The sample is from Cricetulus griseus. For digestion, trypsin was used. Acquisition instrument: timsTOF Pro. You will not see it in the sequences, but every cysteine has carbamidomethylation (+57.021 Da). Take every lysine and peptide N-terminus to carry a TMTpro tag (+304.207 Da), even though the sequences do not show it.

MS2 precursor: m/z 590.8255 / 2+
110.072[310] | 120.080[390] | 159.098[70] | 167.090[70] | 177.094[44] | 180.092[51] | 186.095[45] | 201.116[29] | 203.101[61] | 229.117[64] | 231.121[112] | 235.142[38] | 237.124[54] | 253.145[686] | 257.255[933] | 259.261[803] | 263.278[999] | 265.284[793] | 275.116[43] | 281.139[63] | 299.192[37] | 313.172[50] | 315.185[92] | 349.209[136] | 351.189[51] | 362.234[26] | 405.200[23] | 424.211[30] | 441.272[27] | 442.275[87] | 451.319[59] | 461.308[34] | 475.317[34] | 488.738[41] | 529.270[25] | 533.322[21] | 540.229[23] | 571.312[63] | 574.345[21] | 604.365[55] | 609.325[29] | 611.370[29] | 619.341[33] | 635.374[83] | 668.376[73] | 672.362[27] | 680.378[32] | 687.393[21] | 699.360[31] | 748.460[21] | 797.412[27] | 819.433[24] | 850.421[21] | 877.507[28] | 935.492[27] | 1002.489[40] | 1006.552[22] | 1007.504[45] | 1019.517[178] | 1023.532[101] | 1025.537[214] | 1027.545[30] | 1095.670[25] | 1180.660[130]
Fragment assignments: 819.433 (y7), 362.234 (b1 +G), 461.308 (b2 +V), 635.374 (b4 +SS), 748.460 (b5 +L), 877.507 (b6 +E), 1006.552 (b7 +E), 529.270 (y4-NH3), 1180.660 (prec)
Candidate: GVSSLEER 75%; alternatively anything else 25%